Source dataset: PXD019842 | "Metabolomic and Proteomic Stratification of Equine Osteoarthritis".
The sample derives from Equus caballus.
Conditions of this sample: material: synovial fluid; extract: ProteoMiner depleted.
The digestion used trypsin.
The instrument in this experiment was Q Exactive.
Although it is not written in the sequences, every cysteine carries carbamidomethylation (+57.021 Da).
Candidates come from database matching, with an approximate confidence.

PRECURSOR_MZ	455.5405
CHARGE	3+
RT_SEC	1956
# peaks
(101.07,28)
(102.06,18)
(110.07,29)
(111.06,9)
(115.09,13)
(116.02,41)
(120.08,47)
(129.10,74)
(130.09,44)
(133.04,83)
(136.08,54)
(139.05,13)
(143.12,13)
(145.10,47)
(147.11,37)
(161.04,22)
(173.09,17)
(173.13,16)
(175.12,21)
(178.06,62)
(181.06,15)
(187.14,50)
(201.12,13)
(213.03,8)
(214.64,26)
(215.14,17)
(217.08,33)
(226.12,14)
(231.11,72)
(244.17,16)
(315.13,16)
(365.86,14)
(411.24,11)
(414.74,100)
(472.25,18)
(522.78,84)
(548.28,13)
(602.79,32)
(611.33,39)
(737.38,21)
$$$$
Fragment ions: y3^2 +RRP at 214.64; y7^2 at 414.74; y8^2 +D at 472.25; y9^2 +T at 522.78; y10^2 +C at 602.79; y3-NH3 at 411.24; y5-NH3 at 611.33; a1 at 133.04; immonium E at 102.06
Proposed peptide: CCTDSLAERRP
Estimated confidence: secure
Competing matches: nothing close
Elemental formula: C52H89N19O20S2
Theoretical neutral mass: 1363.5973 Da
Matched intensity: 32%
Source protein: Albumin (ALB, P35747)
Precursor neutral mass: 1363.600 Da
Specificity: one end was not made by the enzyme